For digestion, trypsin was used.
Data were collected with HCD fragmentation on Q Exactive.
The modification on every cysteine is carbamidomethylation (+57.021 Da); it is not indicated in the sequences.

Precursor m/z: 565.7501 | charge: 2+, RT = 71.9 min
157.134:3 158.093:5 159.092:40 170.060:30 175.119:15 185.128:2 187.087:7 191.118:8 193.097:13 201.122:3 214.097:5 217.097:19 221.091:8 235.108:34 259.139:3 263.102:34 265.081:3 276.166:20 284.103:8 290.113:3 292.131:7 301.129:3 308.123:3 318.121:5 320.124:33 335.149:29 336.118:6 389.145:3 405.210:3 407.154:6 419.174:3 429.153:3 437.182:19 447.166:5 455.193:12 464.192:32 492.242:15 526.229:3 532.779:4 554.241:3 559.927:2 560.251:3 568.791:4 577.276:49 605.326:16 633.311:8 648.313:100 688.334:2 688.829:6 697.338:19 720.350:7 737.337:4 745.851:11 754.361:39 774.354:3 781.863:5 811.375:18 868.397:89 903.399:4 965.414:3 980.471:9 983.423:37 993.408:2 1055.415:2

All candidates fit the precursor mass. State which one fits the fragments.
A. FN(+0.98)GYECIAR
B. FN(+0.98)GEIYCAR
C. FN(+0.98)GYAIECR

FN(+0.98)GYAIECR, listed as C.

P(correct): 99%
Peak labels: y1 = 175.119, y2 = 335.149, y3 = 464.192, y4 = 577.276, y5 = 648.313, y6 = 811.375, y7 = 868.397, y8 = 983.423, b2 = 263.102, b3 = 320.124, y1-NH3 = 158.093, y2-NH3 = 318.121, y3-NH3 = 447.166, y4-NH3 = 560.251, y8-H2O = 965.414, a2 = 235.108, a3 = 292.131, internal AI-CO = 157.134, internal AI = 185.128, internal GY-CO = 193.097, internal GY = 221.091, internal N(+0.98)GY = 336.118, internal N(+0.98)GYA = 407.154